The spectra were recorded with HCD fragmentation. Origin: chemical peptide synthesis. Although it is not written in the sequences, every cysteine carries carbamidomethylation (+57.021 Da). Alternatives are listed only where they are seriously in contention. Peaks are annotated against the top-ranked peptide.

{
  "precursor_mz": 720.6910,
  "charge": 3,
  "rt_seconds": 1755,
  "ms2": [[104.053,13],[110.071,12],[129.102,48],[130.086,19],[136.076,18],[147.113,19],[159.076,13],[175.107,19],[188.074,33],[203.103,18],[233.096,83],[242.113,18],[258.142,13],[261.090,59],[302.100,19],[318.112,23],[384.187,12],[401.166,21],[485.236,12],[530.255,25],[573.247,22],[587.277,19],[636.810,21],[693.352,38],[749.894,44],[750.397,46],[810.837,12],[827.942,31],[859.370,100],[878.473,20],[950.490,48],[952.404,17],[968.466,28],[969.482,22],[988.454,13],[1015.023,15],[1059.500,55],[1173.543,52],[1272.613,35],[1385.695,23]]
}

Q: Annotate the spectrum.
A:
ion	m/z
y1	147.113
y9	1059.500
y9++	530.255
y10	1173.543
y10++	587.277
y11	1272.613
y11++	636.810
y12	1385.695
y12++	693.352
y13++	749.894
y15++	827.942
y18++	950.490
b2	261.090
b3	318.112
y1-H2O	129.102
y1-NH3	130.086
a2	233.096
TG internal	159.076
immonium M	104.053
y13++ isotope	750.397

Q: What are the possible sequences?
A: MEGSTGVIIVNPNCRSPSNK
Probability: 99%
Alternatives: none found

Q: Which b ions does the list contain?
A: b2 and b3.

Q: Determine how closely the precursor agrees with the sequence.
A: With a calculated m/z of 720.6894, the error comes to +2.2 ppm.

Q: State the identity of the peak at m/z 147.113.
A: The ion observed at m/z 147.113 is y1. It represents the last residue (K), charge 1+.

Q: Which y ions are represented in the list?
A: y1, y9, y10, y11, y12, y13, y15 and y18.